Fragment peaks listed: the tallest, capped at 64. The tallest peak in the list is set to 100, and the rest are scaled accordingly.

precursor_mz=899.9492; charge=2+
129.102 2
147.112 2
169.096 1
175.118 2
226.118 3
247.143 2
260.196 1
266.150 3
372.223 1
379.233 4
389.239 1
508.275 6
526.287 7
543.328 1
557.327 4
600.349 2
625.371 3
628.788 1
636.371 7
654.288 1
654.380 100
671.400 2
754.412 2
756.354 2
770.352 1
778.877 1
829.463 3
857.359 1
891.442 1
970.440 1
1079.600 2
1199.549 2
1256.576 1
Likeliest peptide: (cam)-GKC(cam)TTDHISAAGPWLK
Probability correct: 0.25
Not ruled out: GK(cam)C(cam)TTDHISAAGPWLK (0.15)
The doubt is over which residue is modified.
Identified fragments for the leading candidate:
  129.102 y(1)-H2O
  147.112 y(1)
  226.118 b(2)-NH3
  260.196 y(2)
  543.328 y(4)
  600.349 y(5)
  628.788 b(12)^2
  770.352 b(14)^2
  778.877 y(14)^2
  829.463 y(8)
  857.359 b(7)
  891.442 precursor-NH3^2
  970.440 b(8)
  1079.600 y(10)
  1199.549 b(11)
  1256.576 b(12)

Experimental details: Origin (species): Mus musculus. Digest: trypsin. Fragment spectra were generated by HCD and measured on Q Exactive Plus.